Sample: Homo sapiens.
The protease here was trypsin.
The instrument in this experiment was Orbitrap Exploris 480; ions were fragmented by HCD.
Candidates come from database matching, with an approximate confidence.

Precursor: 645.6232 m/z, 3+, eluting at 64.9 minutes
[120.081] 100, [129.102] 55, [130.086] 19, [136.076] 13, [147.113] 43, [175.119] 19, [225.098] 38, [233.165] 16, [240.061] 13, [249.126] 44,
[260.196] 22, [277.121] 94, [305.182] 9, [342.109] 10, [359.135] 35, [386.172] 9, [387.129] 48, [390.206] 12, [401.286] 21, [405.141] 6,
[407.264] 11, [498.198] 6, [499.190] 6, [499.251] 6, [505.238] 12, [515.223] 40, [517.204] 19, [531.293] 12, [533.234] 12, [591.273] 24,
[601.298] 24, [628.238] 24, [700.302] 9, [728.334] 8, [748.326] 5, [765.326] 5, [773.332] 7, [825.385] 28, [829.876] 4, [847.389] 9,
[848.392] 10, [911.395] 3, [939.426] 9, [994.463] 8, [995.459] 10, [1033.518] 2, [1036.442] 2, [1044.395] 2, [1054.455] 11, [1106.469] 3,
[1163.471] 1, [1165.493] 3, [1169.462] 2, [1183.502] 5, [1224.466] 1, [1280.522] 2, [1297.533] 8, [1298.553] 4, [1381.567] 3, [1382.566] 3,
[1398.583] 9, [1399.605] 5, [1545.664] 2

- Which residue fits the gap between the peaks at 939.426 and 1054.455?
  The interval measures 115.029 and matches aspartate (D), residue mass 115.027.

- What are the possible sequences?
  IM(+31.99)LFTNEDNPHGNDSAK, 0.90

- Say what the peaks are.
  F immonium (120.081), y1-18 (129.102), y1-17 (130.086), y1 (147.113), a2 (249.126), b2 (277.121), y3 (305.182), b3 (390.206), y6 (591.273), y7 (728.334), y14^2 (773.332), y8 (825.385), y15^2 (829.876), y16^2 (911.395), y9 (939.426), y10-18 (1036.442), y10 (1054.455), y11-18 (1165.493), y11 (1183.502), y12-17 (1280.522), y12 (1297.533), y13-17 (1381.567), y13-17 iso1 (1382.566), y13 (1398.583), y14 (1545.664)